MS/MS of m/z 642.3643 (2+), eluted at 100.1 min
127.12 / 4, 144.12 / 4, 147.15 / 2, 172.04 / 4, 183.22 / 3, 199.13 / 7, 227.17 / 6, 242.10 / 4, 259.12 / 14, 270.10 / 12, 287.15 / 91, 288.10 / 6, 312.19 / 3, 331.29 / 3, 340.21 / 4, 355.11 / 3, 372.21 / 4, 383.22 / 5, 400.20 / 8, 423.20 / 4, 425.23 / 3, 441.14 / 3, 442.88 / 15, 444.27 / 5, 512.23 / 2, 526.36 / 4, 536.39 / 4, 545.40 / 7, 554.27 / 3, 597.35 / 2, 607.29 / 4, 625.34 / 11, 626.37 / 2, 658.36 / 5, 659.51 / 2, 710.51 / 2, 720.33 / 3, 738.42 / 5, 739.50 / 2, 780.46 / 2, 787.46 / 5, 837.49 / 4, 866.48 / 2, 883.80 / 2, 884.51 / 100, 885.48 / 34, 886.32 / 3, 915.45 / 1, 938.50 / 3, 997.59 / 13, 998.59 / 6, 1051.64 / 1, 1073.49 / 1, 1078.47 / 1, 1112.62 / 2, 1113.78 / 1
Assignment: [Carbamidomethyl]-NDIPEITLALK
Confidence: 0.80
Also possible: something else [0.20]
Measured neutral mass: 1282.714 Da
Annotated peaks: y1 at 147.15 | y3 at 331.29 | y4 at 444.27 | y5 at 545.40 | y6 at 658.36 | y7 at 787.46 | y8 at 884.51 | y8++ at 442.88 | y9 at 997.59 | y10 at 1112.62 | b1 at 172.04 | b2 at 287.15 | b3 at 400.20 | y2-H2O at 242.10 | y8-H2O at 866.48 | b2-NH3 at 270.10 | b3-NH3 at 383.22 | a1 at 144.12 | a2 at 259.12 | a3 at 372.21 | y6 isotope at 659.51 | y8 isotope at 885.48 | y9 isotope at 998.59 | y10 isotope at 1113.78

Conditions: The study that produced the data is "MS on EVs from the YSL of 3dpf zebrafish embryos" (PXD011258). Biological source: Danio rerio. Sample conditions: material: extracellular vesicles. Protease: trypsin. Which instrument and fragmentation? LTQ Orbitrap and HCD. Fragments were measured at unit resolution, so match them within 0.5 m/z.